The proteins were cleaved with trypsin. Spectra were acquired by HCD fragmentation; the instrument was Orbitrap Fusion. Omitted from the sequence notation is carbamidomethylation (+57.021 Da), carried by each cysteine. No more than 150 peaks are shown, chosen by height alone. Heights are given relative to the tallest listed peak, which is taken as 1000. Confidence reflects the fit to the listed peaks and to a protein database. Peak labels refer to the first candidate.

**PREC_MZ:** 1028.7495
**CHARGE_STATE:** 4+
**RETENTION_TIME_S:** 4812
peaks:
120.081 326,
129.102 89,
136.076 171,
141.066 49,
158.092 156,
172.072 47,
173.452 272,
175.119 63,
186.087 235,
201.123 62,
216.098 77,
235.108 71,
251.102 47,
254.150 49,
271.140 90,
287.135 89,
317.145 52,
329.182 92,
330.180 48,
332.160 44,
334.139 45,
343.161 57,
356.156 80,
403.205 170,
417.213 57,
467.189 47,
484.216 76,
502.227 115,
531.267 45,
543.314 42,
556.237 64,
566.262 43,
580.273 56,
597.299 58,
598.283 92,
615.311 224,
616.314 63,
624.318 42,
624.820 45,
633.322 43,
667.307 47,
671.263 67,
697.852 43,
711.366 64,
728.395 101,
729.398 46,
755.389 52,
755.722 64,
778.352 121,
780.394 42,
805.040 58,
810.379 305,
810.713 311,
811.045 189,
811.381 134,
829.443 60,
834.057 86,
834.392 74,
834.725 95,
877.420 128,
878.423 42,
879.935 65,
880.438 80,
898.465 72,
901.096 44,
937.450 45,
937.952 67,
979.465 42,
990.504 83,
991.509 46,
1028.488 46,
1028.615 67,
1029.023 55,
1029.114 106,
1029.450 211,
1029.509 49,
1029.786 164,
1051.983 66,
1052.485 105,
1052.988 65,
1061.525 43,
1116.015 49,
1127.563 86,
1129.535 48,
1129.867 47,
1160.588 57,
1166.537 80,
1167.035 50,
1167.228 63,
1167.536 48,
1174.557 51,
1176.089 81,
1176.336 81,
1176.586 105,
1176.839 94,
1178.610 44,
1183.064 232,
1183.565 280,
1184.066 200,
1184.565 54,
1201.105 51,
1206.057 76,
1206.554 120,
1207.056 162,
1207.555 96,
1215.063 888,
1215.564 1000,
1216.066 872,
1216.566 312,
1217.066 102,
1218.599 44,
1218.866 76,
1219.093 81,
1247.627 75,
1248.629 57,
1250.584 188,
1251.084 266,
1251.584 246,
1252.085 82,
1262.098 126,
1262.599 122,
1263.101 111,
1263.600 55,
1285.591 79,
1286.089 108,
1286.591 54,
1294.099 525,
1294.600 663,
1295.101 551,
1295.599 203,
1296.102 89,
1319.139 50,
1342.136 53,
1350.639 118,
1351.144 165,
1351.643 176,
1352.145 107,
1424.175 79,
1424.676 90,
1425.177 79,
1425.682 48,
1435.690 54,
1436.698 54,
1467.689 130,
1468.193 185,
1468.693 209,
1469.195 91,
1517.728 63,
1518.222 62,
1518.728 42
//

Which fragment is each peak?
  175.119 y1 +R
  403.205 y3 +NN
  778.352 y6 +LM(ox)D
  877.420 y7 +V
  990.504 y8 +I
  1127.563 y9 +H
  879.935 y15 2+
  937.450 y16 2+ +D
  1051.983 y18 2+ +ND
  1116.015 y19 2+ +Q
  1166.537 y20 2+ +T
  1215.063 y21 2+ +P
  810.379 y21 3+
  1250.584 y22 2+ +A
  834.057 y22 3+
  1294.099 y23 2+ +S
  1350.639 y24 2+ +I
  1424.175 y25 2+ +F
  1467.689 y26 2+ +S
  186.087 b2 +NA
  287.135 b3 +T
  502.227 b5 +SQ
  615.311 b6 +L
  728.395 b7 +L
  829.443 b8 +T
  1178.610 b11 +SYV
  1183.064 y21-CH4SO 2+
  1206.057 y21-H2O 2+
  1262.098 y23-CH4SO 2+
  1285.591 y23-NH3 2+
  1342.136 y24-NH3 2+
  1435.690 y26-CH4SO 2+
  356.156 b4-H2O
  484.216 b5-H2O
  597.299 b6-H2O
  598.283 b6-NH3
  711.366 b7-NH3
  898.465 b9-H2O
  1061.525 b10-H2O
  1160.588 b11-H2O
  1247.627 b12-H2O
  158.092 a2
  201.123 IS internal
  216.098 SQ internal
  235.108 SF internal
  251.102 SY internal
  317.145 TSQ internal
  329.182 SQL internal
  556.237 PTQND internal
  671.263 PTQNDD internal
  120.081 immonium F
  136.076 immonium Y
  616.314 b6 isotope
  729.398 b7 isotope
  810.713 y21 3+ isotope
  811.045 y21 3+ 2nd isotope
  811.381 y21 3+ 3rd isotope
  834.392 y22 3+ isotope
  834.725 y22 3+ 2nd isotope
  878.423 y7 isotope
  880.438 y15 2+ isotope
  937.952 y16 2+ isotope
  991.509 y8 isotope
  1052.485 y18 2+ isotope
  1052.988 y18 2+ 2nd isotope
  1167.035 y20 2+ isotope
  1167.536 y20 2+ 2nd isotope
  1183.565 y21-CH4SO 2+ isotope
  1184.066 y21-CH4SO 2+ 2nd isotope
  1184.565 y21-CH4SO 2+ 3rd isotope
  1206.554 y21-H2O 2+ isotope
  1207.056 y21-H2O 2+ 2nd isotope
  1207.555 y21-H2O 2+ 3rd isotope
  1215.564 y21 2+ isotope
  1216.066 y21 2+ 2nd isotope
  1216.566 y21 2+ 3rd isotope
  1248.629 b12-H2O isotope
  1251.084 y22 2+ isotope
  1251.584 y22 2+ 2nd isotope
  1252.085 y22 2+ 3rd isotope
  1262.599 y23-CH4SO 2+ isotope
  1263.101 y23-CH4SO 2+ 2nd isotope
  1263.600 y23-CH4SO 2+ 3rd isotope
  1286.089 y23-NH3 2+ isotope
  1286.591 y23-NH3 2+ 2nd isotope
  1294.600 y23 2+ isotope
  1295.101 y23 2+ 2nd isotope
  1295.599 y23 2+ 3rd isotope
  1351.144 y24 2+ isotope
  1351.643 y24 2+ 2nd isotope
  1352.145 y24 2+ 3rd isotope
  1424.676 y25 2+ isotope
  1425.177 y25 2+ 2nd isotope
  1425.682 y25 2+ 3rd isotope
  1468.193 y26 2+ isotope
  1468.693 y26 2+ 2nd isotope
  1469.195 y26 2+ 3rd isotope

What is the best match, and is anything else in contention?
NATSQLLTSYVSFISAPTQNDDGSMKEVHIVLM(ox)DNNR
Confidence in the match: 99%
Runners-up: nothing close

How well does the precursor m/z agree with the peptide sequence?
Calculation gives m/z 1028.7479, hence an error of +1.5 ppm.

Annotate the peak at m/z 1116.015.
The peak at m/z 1116.015 belongs to y19 2+, i.e. the last 19 residues (QNDDGSMKEVHIVLMDNNR), charge 2+.

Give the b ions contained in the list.
b2, b3, b5, b6, b7, b8 and b11.